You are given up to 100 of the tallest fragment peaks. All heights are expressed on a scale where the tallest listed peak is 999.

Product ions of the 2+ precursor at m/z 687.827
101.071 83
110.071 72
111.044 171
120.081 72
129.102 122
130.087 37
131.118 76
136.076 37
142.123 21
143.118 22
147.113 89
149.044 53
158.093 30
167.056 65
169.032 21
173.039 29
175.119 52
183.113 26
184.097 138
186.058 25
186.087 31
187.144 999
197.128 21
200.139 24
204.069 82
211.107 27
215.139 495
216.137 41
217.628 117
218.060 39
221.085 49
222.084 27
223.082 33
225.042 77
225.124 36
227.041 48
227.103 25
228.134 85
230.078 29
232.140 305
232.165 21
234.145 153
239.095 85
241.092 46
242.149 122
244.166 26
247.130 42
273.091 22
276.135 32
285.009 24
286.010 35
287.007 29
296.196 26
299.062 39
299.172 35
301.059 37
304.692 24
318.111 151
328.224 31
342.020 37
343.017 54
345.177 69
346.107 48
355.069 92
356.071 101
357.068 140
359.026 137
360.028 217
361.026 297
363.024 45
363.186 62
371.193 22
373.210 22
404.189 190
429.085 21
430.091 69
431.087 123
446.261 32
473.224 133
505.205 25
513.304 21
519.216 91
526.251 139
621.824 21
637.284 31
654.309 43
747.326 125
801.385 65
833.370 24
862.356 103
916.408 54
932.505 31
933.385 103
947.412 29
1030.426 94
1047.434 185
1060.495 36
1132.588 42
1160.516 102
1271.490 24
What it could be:
1. TIINADK(succ)DGDGR (confidence 99%)
Modified residues: succinylation on K7
Formula: C55H91N17O24
Intensity explained: 36%
Backbone bonds with an ion: 9 of 11
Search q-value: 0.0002
Organism: Mus musculus
Precursor neutral mass: 1373.639 Da
Labelled peaks: y1-NH3 at 158.09, y1 at 175.12, a2 at 187.14, b2-H2O at 197.13, b2 at 215.14, internal GDG at 230.08, y2 at 232.14, internal INA at 299.17, b3 at 328.22, y4 at 404.19, b5 at 513.30, y5 at 519.22, y6 at 747.33, y7 at 862.36, y8 at 933.39, y9 at 1047.43, y10 at 1160.52

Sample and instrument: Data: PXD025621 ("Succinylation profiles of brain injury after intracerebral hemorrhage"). Sampled organism(s): Mus musculus. Experimental condition: strain: C57BL/6; material: brain tissue; treatment: sham (saline injection); time: 3 days after surgery; extract: succinyllysine-enriched peptides. The proteins were cleaved with trypsin. The measurements used Q Exactive HF as the mass spectrometer and HCD for fragmentation.